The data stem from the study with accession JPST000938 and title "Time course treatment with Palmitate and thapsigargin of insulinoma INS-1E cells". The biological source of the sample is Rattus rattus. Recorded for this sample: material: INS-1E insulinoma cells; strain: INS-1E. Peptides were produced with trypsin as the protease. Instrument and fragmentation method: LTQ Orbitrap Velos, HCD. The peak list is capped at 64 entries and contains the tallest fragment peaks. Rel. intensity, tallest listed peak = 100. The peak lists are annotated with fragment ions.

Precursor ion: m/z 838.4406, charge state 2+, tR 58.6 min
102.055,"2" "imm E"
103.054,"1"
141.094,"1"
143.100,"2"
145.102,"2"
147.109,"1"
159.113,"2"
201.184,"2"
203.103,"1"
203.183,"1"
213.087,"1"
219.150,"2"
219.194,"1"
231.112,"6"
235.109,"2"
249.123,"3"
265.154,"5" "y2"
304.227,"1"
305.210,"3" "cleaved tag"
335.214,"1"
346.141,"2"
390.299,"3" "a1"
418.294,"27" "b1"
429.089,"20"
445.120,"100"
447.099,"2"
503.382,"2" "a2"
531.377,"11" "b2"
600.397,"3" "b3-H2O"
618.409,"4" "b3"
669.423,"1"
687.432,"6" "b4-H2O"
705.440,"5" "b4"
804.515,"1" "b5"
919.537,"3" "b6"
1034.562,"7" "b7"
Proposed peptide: [iTRAQ8plex]-LISSVDDFTEFV - 0.99
Mods: an iTRAQ 8-plex tag on the N-terminus | Elemental formula: C70[13C]7H118N15[15N]O25 | Calculated monoisotopic mass: 1674.8659 Da | Mass error: +0.4 ppm | Matched intensity: 34% | Bond coverage: 8 of 11 | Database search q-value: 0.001 | From protein: Tuberin (Tsc2, P49816)